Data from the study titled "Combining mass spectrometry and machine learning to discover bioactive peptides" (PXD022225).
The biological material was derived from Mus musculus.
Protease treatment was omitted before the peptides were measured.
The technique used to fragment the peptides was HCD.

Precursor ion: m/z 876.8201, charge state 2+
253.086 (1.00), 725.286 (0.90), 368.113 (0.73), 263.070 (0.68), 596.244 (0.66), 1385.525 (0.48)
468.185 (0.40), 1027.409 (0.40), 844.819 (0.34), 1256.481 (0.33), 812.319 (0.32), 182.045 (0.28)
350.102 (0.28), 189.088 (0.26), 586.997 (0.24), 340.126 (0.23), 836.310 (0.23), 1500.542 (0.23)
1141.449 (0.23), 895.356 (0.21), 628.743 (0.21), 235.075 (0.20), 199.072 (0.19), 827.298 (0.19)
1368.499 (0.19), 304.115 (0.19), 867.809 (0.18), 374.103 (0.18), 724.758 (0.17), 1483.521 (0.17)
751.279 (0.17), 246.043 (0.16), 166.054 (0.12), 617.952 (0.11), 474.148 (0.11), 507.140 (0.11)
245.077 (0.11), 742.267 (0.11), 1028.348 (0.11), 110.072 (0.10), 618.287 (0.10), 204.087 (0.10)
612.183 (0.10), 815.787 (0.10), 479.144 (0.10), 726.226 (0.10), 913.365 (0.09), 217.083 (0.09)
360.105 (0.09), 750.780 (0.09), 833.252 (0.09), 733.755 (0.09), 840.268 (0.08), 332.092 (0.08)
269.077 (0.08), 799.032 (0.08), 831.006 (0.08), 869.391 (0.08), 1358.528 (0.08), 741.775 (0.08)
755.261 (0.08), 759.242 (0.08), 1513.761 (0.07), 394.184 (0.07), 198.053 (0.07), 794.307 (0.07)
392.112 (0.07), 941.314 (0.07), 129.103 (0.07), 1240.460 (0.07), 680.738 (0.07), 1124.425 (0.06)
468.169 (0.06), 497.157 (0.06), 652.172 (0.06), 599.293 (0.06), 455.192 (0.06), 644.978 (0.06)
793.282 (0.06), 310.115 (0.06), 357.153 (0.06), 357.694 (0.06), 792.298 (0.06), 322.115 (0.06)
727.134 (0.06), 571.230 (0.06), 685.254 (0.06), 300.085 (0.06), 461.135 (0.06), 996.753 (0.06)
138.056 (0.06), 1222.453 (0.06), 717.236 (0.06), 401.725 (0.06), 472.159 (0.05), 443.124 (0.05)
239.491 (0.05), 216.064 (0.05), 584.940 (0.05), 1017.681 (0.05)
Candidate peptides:
1. DSHQQESTNNDEDM[+15.9949]S (99%)
Chemical formula: C64H97N21O35S; Theoretical neutral mass: 1751.6177 Da; Error: +4.6 ppm; Explained intensity: 72%; Backbone bonds with an ion: 11 of 14; Organism: Mus musculus; Observed mass: 1751.626 Da; Stretches of unproven order: D1-H3, M14-S15
Annotated peaks: 110.072 (Imm-H); 189.088 (y2-CH4SO); 199.072 (int. ES-H2O); 217.083 (int. ES); 235.075 (y2-H2O); 245.077 (int. DE); 253.086 (y2); 263.070 (int. DM[+15.9949]); 304.115 (y3-CH4SO); 322.115 (b3-H2O); 340.126 (b3); 350.102 (y3-H2O); 360.105 (int. DED); 368.113 (y3); 374.103 (int. EDM[+15.9949]-H2O); 392.112 (int. EDM[+15.9949]); 394.184 (int. HQQ); 468.185 (b4); 474.148 (int. NDED); 479.144 (y4-H2O); 497.157 (y4); 507.140 (int. DEDM[+15.9949]); 571.230 (b10^2); 596.244 (b5); 612.183 (y5); 628.743 (b11^2); 725.286 (b6); 726.226 (y6); 741.775 (b13-H2O^2); 742.267 (b13-NH3^2); 750.780 (b13^2); 794.307 (b7-H2O); 812.319 (b7); 815.787 (b14-NH3^2); 840.268 (y7); 844.819 (parent-CH4SO^2); 867.809 (parent-H2O^2); 895.356 (b8-H2O); 913.365 (b8); 941.314 (y8); 1027.409 (b9); 1028.348 (y9); 1124.425 (b10-NH3); 1141.449 (b10); 1256.481 (b11); 1368.499 (b12-NH3); 1385.525 (b12); 1483.521 (b13-NH3); 1500.542 (b13)